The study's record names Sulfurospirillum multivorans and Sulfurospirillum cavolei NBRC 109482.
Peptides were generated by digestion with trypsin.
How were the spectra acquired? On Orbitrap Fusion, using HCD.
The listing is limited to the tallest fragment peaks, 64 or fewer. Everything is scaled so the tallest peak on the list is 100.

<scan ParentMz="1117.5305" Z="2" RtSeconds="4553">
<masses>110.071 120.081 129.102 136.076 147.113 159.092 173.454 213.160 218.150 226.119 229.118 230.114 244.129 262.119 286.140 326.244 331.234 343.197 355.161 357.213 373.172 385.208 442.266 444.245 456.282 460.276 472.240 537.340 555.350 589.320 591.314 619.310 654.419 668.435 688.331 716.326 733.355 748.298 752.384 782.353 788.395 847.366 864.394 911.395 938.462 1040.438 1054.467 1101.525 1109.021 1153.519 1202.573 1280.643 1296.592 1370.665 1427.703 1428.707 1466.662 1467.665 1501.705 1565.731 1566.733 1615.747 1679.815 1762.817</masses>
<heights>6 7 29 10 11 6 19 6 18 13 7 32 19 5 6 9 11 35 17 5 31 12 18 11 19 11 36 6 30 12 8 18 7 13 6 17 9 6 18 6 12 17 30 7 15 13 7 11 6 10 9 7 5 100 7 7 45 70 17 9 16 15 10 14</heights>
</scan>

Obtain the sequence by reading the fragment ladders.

Precursor at m/z 1117.5305 and 2+, hence neutral mass 2233.046 Da.

y ladder as read from the C-terminus, with water plus a proton (19.018) as the base:
y1 147.113: +128.095 = K
y2 218.150: +71.037 = A
y3 331.234: +113.084 = L/I
y4 460.276: +129.042 = E
y5 589.320: +129.044 = E
y6 752.384: +163.064 = Y
y7 938.462: +186.078 = W
y8 1101.525: +163.063 = Y
y9 1202.573: +101.048 = T
y11 1370.665: +168.092 = maybe A + P; order not shown
y12 1501.705: +131.040 = M
y13 1615.747: +114.042 = N
y14 1762.817: +147.070 = F
End of the y ladder to MH+: 471.24 = a gap, not read here

b-ion series, N-terminus onward, starting at 1.007 (a proton):
b2 244.129: +243.122 = maybe D + K, or R + S; order not shown
b3 373.172: +129.043 = E
b4 472.240: +99.068 = V
b5 619.310: +147.070 = F
b6 733.355: +114.045 = N
b7 864.394: +131.039 = M
b? 1296.592: +432.198 = a gap, not read here

Putting the steps together: [gap 243.122]EVFNM[gap 168.092]TYWYEELAK. This is not a full sequence. Each L may be isoleucine.

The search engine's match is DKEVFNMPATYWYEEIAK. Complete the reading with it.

243.122: DK, 243.122 by calculation
168.092: PA, 168.090 by calculation
Total: 2233.040 Da calculated, 2233.046 Da from the precursor.

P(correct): 0.99
Peak labels: 147.113: y1+, 218.150: y2+, 331.234: y3+, 460.276: y4+, 589.320: y5+, 752.384: y6+, 938.462: y7+, 1101.525: y8+, 1202.573: y9+, 1370.665: y11+, 1501.705: y12+, 1615.747: y13+, 1762.817: y14+, 244.129: b2+, 373.172: b3+, 472.240: b4+, 619.310: b5+, 733.355: b6+, 864.394: b7+, 1296.592: b11+, 129.102: y1-H2O+, 442.266: y4-H2O+, 226.119: b2-H2O+, 355.161: b3-H2O+, 716.326: b6-NH3+, 847.366: b7-NH3+, 444.245: a4+, 591.314: a5+, 1109.021: precursor-NH3++, 229.118: EV internal, 262.119: FN internal, 357.213: KEV internal, 782.353: PATYWY internal, 120.081: imm(F), 136.076: imm(Y), 159.092: imm(W)